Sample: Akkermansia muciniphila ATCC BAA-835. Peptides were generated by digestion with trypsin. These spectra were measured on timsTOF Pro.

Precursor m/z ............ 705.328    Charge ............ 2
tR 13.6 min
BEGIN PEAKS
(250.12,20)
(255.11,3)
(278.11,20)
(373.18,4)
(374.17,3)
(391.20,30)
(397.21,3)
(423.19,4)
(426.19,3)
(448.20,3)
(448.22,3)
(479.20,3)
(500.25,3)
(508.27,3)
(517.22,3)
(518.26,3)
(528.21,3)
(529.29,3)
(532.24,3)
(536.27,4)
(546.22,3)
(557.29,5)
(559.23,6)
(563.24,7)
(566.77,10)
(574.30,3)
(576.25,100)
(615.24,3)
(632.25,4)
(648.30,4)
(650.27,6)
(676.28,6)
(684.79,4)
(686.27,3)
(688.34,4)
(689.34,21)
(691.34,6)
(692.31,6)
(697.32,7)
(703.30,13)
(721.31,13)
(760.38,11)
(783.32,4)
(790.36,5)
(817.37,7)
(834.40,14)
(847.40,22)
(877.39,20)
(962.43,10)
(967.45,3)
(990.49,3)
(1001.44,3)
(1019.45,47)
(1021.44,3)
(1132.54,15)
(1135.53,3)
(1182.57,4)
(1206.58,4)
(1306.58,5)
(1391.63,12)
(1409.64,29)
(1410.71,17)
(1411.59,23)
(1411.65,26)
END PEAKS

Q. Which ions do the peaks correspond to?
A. a2 250.12, b2 278.11, b3-NH3 374.17, b3 391.20, b4 448.22, y4 479.20, b5-NH3 546.22, y5-NH3 559.23, b5 563.24, y11++ 566.77, y5 576.25, y12++ 648.30, b6 650.27, y6 689.34, b7-H2O 703.30, b7 721.31, y7 760.38, b8-NH3 817.37, b8 834.40, y8 847.40, y9 962.43, y10 1019.45, y11 1132.54, precursor 1409.64

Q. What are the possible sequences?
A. NYLGDSALPSGC[Carbamidomethyl]R (prob. 99%)

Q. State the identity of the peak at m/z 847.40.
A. The ion at m/z 847.40 is y8, corresponding to the last 8 residues (SALPSGCR), charge 1+.

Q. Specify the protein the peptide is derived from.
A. FAD linked oxidase domain protein (Amuc_1466, B2UL15), residues 259 to 271.